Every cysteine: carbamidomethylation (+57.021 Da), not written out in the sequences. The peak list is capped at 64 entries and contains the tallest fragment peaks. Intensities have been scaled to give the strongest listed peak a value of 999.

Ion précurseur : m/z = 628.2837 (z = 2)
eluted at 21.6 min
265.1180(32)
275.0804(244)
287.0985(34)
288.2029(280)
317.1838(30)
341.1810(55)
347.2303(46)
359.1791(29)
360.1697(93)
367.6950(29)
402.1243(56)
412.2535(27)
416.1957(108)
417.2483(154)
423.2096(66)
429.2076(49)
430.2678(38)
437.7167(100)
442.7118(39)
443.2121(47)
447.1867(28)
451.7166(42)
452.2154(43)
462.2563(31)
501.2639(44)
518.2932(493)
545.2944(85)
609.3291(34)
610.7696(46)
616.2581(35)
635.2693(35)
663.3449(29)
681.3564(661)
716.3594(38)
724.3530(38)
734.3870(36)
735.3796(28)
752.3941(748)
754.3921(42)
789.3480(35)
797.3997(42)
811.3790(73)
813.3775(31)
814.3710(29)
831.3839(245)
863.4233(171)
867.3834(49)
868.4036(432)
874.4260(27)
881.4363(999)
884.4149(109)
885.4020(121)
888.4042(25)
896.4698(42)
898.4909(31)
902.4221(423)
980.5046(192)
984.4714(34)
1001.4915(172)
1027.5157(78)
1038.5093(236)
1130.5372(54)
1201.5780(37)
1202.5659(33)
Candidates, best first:
1. GCGIGSDFDISK, highly likely, 90%
Chemical formula: C52H82N14O20S | Monoisotopic mass: 1254.5551 Da | Mass error: -1.8 ppm | Share of listed intensity explained: 15% | Bond coverage: 8 of 11 | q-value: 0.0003 | Protein: DNA topoisomerase (ATP-hydrolyzing) (MXAN_2483, Q1D9H0) | Location: 483-494 | Peptide ends: one end was not made by the enzyme | Order taken from the database: G1-C2, I10-K12
Marked peaks: {"b3": 275.08, "y3": 347.23, "y4": 462.26, "y5": 609.33, "y6": 724.35, "y7": 811.38, "y8": 868.40, "y10": 1038.51}

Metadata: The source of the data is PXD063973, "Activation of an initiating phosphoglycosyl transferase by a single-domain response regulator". Sampled organism(s): Myxococcus xanthus DK 1622. Experimental condition: strain: DK1622 background; material: cells. Protein digestion was performed with trypsin. Recorded with HCD fragmentation (instrument: Orbitrap Exploris 480).